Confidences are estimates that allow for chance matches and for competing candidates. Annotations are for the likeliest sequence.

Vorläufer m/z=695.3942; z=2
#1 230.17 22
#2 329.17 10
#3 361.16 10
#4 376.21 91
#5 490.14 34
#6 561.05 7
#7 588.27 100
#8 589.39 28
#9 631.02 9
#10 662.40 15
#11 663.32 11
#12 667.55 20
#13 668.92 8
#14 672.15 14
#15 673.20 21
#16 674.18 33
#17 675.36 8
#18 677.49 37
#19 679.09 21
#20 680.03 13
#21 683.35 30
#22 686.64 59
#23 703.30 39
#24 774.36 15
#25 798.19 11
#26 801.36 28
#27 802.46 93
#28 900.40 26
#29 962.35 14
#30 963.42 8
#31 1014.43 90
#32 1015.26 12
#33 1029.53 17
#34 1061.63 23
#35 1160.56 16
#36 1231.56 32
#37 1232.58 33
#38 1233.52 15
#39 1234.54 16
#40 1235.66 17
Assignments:
361.16 b1
376.21 y1
490.14 b2
588.27 y3
686.64 precursor-H2O²⁺
703.30 b4
774.36 a5
801.36 y5
802.46 b5
900.40 y6
1014.43 b7
1015.26 b7+i
1029.53 y7
Top candidate: (tmt)-MEVNVPDK(tmt) [confident, 99%]
Intensity explained: 55%
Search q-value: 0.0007
Source protein: N-acylneuraminate cytidylyltransferase (CMAS, A0A0B8RZN2)
Protein positions: 343-350
Protein's organism: Sus scrofa
Residues whose order the peaks leave open: P6-D7

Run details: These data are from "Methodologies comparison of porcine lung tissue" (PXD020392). The material is from Sus scrofa domesticus. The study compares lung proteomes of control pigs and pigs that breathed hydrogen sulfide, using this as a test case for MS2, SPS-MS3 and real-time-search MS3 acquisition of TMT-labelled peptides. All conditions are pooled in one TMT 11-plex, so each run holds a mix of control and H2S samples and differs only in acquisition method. The digestion used trypsin. Instrument: Orbitrap Fusion Lumos, CID. Expect fragment mass errors of up to 0.5 m/z.